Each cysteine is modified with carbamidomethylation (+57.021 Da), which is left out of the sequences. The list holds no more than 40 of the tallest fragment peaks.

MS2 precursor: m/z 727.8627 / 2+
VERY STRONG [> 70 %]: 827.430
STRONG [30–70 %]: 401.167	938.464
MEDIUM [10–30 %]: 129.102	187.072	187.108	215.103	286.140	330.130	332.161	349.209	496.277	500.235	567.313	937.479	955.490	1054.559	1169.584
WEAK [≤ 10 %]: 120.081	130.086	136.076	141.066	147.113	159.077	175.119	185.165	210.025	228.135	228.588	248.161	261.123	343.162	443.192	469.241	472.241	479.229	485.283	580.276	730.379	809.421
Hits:
* ADVDVQPYAFTTK - 99%
PTMs: none
Error: +1.3 ppm
Intensity explained: 93%
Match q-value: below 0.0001
Protein match: GTP-binding protein 4 (GTPBP4, Q9BZE4)
Position in protein: 191-203
Taxon: Homo sapiens
Neutral mass: 1453.711 Da
Stretches of unproven order: A1-D2
Peak annotations:
m/z 120.081: immonium F
m/z 129.102: y1-H2O
m/z 130.086: y1-NH3
m/z 136.076: immonium Y
m/z 147.113: y1
m/z 159.077: a2
m/z 187.072: b2
m/z 187.108: int DV-CO
m/z 215.103: int DV
m/z 228.135: int VQ
m/z 248.161: y2
m/z 261.123: int PY
m/z 286.140: b3
m/z 330.130: int DVD
m/z 332.161: int PYA
m/z 343.162: int DVQ
m/z 349.209: y3
m/z 401.167: b4
m/z 469.241: y8-H2O^2
m/z 472.241: a5
m/z 479.229: int PYAF
m/z 496.277: y4
m/z 500.235: b5
m/z 567.313: y5
m/z 580.276: int PYAFT
m/z 730.379: y6
m/z 809.421: y7-H2O
m/z 827.430: y7
m/z 937.479: y8-H2O
m/z 938.464: y8-NH3
m/z 955.490: y8
m/z 1054.559: y9
m/z 1169.584: y10

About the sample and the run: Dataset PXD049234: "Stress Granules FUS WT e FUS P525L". Sample source (organism): Homo sapiens. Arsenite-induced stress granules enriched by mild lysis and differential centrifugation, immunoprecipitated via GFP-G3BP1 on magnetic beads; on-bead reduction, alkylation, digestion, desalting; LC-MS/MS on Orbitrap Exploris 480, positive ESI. Sample conditions: material: stress granule immunoprecipitate; genotype: FUS wild type; treatment: anti-GFP pull-down (GFP-G3BP1); stress: sodium arsenite 0.5 mM. The enzyme used for digestion was trypsin. Spectra from Orbitrap Exploris 480, fragmentation method HCD.